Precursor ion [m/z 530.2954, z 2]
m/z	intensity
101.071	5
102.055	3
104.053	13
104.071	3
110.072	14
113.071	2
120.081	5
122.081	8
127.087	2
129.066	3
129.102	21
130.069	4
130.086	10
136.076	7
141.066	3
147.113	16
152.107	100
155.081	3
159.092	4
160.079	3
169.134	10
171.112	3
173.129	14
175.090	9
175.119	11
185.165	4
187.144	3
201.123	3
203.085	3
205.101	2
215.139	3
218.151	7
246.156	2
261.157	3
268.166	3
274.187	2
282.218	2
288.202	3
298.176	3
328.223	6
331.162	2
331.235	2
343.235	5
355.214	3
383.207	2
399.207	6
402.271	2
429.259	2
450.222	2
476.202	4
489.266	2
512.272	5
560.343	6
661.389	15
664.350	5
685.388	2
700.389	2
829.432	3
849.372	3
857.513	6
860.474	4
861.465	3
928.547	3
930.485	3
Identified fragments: 147.11 y1, 218.15 y2, 331.24 y3, 402.27 y4, 560.34 y6, 661.39 y7, 857.51 y8, 429.26 y8²⁺, 928.55 y9, 203.09 b2, 399.21 b3, 129.10 y1-H2O, 130.09 y1-NH3, 201.12 y2-NH3, 175.09 a2, 331.16 internal-TSAA, 104.05 M immonium
Ranking: {"MAK[Crotonyl]TSAALAK": "90%"}
Elemental formula: C46H82N12O14S | Monoisotopic mass: 1058.5794 Da | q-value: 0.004 | From protein: Acetyl-coenzyme A carboxylase carboxyl transferase subunit beta (accD, P0A9Q6) | Position in protein: 177-186 | Taxon: Escherichia coli | Observed mass: 1058.576 Da | Peptide ends: one end was not made by the enzyme | Stretches of unproven order: S5-A6

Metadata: The material is from Escherichia coli. The sample: material: whole-cell protein; genotype: wild type; extract: crotonyl-lysine peptide enrichment. Protein digestion was performed with trypsin. The measurements used Q Exactive as the mass spectrometer and HCD for fragmentation.